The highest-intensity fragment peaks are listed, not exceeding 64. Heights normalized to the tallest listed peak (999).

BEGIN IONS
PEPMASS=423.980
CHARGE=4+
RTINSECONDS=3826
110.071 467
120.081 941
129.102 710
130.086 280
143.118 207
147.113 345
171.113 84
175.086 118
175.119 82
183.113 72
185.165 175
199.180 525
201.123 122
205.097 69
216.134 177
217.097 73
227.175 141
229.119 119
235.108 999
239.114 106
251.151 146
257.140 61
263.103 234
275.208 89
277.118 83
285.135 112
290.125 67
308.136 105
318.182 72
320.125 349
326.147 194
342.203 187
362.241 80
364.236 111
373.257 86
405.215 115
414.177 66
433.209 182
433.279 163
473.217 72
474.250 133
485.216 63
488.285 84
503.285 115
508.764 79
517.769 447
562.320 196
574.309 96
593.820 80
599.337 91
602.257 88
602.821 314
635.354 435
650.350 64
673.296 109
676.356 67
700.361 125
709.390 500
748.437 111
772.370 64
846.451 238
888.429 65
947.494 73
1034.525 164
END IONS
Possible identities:
1) IIDFGLSTHFEASKK: 99%
Mods: none
Theoretical neutral mass: 1691.8883 Da
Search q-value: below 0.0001
Source protein: non-specific serine/threonine protein kinase (CDPK1, A0A125YH30)
Order not shown by the fragments: none
Annotation: 147.11 (y1 +K) | 275.21 (y2 +K) | 362.24 (y3 +S) | 433.28 (y4 +A) | 562.32 (y5 +E) | 709.39 (y6 +F) | 846.45 (y7 +H) | 947.49 (y8 +T) | 474.25 (y8++) | 1034.53 (y9 +S) | 517.77 (y9++) | 574.31 (y10++ +L) | 602.82 (y11++ +G) | 676.36 (y12++ +F) | 227.18 (b2 +II) | 342.20 (b3 +D) | 129.10 (y1-H2O) | 130.09 (y1-NH3) | 508.76 (y9-H2O++) | 593.82 (y11-H2O++) | 199.18 (a2) | 143.12 (int. GL-CO) | 171.11 (int. GL) | 183.11 (int. LS-H2O) | 201.12 (int. LS) | 205.10 (int. FG) | 216.13 (int. SK) | 229.12 (int. ID) | 235.11 (int. DF-CO) | 239.11 (int. TH) | 257.14 (int. HF-CO) | 263.10 (int. DF) | 277.12 (int. FE) | 285.14 (int. HF) | 308.14 (int. STH-H2O) | 318.18 (int. FGL) | 320.13 (int. DFG) | 326.15 (int. STH) | 405.22 (int. FGLS) | 414.18 (int. HFE) | 433.21 (int. IDFG) | 473.22 (int. STHF) | 485.22 (int. HFEA) | 110.07 (H immonium) | 120.08 (F immonium)

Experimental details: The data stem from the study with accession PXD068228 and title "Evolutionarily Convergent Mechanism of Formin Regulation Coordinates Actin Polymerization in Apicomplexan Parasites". The sample analysed here came from Toxoplasma gondii ME49. Experimental condition: strain: ME49; extract: in-gel tryptic digest. Proteins were proteolysed with trypsin. Instrument for these spectra: Orbitrap Eclipse.